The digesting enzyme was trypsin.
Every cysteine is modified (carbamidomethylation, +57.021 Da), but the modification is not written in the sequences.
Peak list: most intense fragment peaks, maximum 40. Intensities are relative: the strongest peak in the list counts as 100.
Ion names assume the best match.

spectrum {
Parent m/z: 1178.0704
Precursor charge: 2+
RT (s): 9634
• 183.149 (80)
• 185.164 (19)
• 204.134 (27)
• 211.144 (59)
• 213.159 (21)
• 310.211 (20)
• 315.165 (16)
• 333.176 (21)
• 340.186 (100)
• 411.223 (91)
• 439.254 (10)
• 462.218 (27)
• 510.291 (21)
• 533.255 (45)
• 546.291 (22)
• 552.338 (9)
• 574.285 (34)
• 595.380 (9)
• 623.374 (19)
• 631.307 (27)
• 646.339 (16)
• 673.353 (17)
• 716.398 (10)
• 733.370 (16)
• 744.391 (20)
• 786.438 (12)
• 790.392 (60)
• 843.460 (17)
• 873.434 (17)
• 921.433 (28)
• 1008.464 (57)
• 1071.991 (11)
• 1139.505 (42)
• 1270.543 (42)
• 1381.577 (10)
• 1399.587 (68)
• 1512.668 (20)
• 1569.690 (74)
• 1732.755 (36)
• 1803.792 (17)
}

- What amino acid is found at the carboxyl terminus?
  K (lysine).

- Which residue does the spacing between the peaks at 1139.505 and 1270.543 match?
  That is a gap of 131.038, so it matches methionine (M) (residue mass 131.040).

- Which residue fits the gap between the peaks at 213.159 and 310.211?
  Between the peaks lies a gap of 97.052, matching proline (P), for which the residue mass is 97.053.

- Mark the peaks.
  204.134  y2+ +GK
333.176  y3+ +E
462.218  y4+ +E
533.255  y5+ +A
646.339  y6+ +L
733.370  y7+ +S
790.392  y8+ +G
921.433  y9+ +M
1008.464  y10+ +S
1139.505  y11+ +M
1270.543  y12+ +M
1399.587  y13+ +E
1512.668  y14+ +I
1569.690  y15+ +G
1732.755  y16+ +Y
1803.792  y17+ +A
1071.991  y20++ +PIE
213.159  b2+ +VL
310.211  b3+ +P
552.338  b5+ +IE
623.374  b6+ +A
786.438  b7+ +Y
843.460  b8+ +G
315.165  y3-H2O+
1381.577  y13-H2O+
185.164  a2+
595.380  a6+
183.149  int LP-CO
211.144  int LP
340.186  int PIE
411.223  int PIEA
574.285  int PIEAY
631.307  int PIEAYG

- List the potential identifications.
  VLPIEAYGIEMMSMGSLAEEGK
Match confidence: very strong

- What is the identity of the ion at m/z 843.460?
  The ion b8+ gives the peak at m/z 843.460; it corresponds to the first 8 residues (VLPIEAYG), charge 1+.